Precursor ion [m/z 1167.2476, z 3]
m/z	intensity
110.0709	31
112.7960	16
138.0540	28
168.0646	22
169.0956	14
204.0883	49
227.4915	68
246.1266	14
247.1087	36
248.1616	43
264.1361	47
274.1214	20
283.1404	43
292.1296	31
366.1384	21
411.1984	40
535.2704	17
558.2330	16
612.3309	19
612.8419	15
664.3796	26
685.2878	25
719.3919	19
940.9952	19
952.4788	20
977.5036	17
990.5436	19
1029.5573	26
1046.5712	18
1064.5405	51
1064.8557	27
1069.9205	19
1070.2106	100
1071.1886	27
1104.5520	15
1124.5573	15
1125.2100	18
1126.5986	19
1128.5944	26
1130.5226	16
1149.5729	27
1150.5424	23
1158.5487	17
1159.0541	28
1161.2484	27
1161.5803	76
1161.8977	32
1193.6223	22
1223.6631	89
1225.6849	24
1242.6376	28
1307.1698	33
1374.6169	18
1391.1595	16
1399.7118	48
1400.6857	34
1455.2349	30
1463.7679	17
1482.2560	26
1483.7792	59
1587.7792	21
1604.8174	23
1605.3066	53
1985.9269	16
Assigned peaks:
110.0709  imm H
248.1616  y2
264.1361  a2
274.1214  b2-H2O
283.1404  int(PAN)
292.1296  b2
411.1984  int(PANQ)
535.2704  y5
612.3309  y13 2+
685.2878  b6-NH3
719.3919  y7
1029.5573  y11
1046.5712  y21 2+
1126.5986  y12
1161.2484  prec-NH3 3+
1161.5803  prec-NH3 3+ isotope
1223.6631  y13
1483.7792  y15
Possible peptides:
#1 QYPANQGQEVEYLVTGTHPYPPGPGVALTADTK as its M+1 isotope (prob. 20%)
#2 QYPANQGQ[+0.9840]EVEYLVTGTHPYPPGPGVALTADTK (prob. 10%)
The 1 Da shift has two readings: isotope or deamidation.

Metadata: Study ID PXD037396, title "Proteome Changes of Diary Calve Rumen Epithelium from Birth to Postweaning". Origin (species): Bos taurus. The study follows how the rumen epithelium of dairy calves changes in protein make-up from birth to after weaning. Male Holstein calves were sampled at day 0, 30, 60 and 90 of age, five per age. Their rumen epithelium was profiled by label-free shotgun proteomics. Sample details: strain: Holstein; material: rumen epithelium. Digestion: trypsin. Spectra were acquired by HCD fragmentation; the instrument was Q Exactive HF.